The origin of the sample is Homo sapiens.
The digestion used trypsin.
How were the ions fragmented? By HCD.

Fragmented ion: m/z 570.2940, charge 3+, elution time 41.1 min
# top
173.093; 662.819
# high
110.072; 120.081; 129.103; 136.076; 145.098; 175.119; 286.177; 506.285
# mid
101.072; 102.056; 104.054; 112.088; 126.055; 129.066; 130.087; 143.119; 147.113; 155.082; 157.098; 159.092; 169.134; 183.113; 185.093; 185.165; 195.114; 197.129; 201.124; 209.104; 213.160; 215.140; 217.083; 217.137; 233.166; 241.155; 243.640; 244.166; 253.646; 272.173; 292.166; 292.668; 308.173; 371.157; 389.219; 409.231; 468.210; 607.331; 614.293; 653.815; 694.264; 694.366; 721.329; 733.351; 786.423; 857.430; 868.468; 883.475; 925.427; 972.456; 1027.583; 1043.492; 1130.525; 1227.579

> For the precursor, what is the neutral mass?
Neutral mass = 3 × (m/z − 1.00728) = 1707.860 Da.

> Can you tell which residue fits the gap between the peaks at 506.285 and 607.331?
The spacing comes out at 101.046. That corresponds to threonine (T), residue mass 101.048.

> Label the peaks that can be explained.
175.119 y1+; 409.231 y3+; 506.285 y4+; 253.646 y4++; 607.331 y5+; 694.366 y6+; 857.430 y7+; 972.456 y8+; 1043.492 y9+; 1130.525 y10+; 1227.579 y11+; 614.293 y11++; 662.819 y12++; 173.093 b2+; 286.177 b3+; 653.815 y12-H2O++; 155.082 b2-H2O+; 145.098 a2+; 157.098 int. PS-CO; 169.134 int. VP-CO; 185.093 int. PS; 185.165 int. LV-CO; 195.114 int. PP; 197.129 int. VP; 213.160 int. LV; 371.157 int. PSAD; 468.210 int. PPSAD; 110.072 immonium H; 112.088 immonium R-NH3; 136.076 immonium Y

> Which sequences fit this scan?
TALVPPSADYSTPPHR (prob. 99%)

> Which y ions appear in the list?
y1, y3, y4, y5, y6, y7, y8, y9, y10, y11 and y12.

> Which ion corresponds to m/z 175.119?
m/z 175.119 is due to y1+, that is, the last residue (R), charge 1+.

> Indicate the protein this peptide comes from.
Bromo adjacent homology domain-containing 1 protein (BAHD1, Q8TBE0), residues 735 to 750.

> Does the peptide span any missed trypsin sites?
Missed sites: 0.